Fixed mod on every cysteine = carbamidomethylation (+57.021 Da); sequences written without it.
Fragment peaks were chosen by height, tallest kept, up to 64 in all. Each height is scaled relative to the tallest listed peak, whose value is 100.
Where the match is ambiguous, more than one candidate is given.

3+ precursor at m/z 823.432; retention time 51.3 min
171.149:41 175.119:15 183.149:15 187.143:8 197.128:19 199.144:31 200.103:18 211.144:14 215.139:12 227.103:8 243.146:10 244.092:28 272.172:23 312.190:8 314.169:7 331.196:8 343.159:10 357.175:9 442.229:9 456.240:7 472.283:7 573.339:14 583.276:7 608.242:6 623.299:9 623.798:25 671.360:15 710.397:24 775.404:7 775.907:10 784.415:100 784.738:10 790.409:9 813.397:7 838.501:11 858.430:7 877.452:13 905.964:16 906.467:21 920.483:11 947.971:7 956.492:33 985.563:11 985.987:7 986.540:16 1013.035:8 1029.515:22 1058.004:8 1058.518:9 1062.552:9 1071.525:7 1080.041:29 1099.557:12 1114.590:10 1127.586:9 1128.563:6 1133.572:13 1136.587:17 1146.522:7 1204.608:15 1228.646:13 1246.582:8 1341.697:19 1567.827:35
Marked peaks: b2 (197.128); y23+++ (790.409); y18++ (920.483); y19++ (985.987); y20++ (1029.515); y10 (1062.552); y21-NH3++ (1071.525); y21++ (1080.041); y22-H2O++ (1127.586); y11 (1133.572); y22++ (1136.587); y12 (1204.608); y13 (1341.697)
First choice: VPLTSMTINAVHAAEETAGSVNKK [strong, 90%]
PTMs: none
Chemical formula: C105H178N30O36S
Calculated monoisotopic mass: 2467.2741 Da
Explained intensity: 19%
Bond coverage: 10 of 23
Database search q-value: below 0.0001
Protein: Oxidoreductase,alpha subunit (FRAAL1051, Q0RRU9)
Location: 172-195
Measured neutral mass: 2467.274 Da
Likely co-fragmented peptide: VVDQLTGWPELNEFKHTSIPR [z=3] - y1 (175.119); b2 (199.144); y2 (272.172); b3 (314.169); b4 (442.229); y5 (573.339); y6 (710.397); y8 (985.563); y10 (1228.646); y13 (1567.827)

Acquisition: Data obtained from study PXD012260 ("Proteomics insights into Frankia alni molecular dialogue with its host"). This one is from Frankia alni ACN14a. The sample: strain: ACN14a. Proteins were digested with trypsin. The peptides were measured on Q Exactive.